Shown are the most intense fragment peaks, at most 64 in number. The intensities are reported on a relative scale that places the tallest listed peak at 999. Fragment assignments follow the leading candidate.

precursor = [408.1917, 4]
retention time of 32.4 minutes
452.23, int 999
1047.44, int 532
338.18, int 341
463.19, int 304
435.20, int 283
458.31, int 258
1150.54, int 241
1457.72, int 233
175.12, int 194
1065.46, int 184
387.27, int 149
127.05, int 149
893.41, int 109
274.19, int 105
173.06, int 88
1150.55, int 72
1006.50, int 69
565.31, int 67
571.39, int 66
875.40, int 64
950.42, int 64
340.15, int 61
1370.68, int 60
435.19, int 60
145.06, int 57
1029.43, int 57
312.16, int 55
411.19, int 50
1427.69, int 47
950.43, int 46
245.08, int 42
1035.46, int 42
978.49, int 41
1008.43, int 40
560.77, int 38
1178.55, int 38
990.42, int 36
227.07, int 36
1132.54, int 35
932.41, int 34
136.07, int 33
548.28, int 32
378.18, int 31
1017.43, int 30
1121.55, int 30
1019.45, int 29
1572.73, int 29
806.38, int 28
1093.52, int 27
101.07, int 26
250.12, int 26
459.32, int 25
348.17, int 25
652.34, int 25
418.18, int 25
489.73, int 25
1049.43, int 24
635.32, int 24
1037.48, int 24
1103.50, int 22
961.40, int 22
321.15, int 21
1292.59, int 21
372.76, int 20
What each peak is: no ion series assigned
Sequences that fit: no reliable match

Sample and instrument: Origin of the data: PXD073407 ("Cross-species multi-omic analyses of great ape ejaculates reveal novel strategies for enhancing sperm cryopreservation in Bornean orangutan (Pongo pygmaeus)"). Species listed for the study: Pan troglodytes and Pongo pygmaeus. Conditions of this sample: material: seminal plasma. Protease for the digest: trypsin. Measured on Orbitrap Fusion.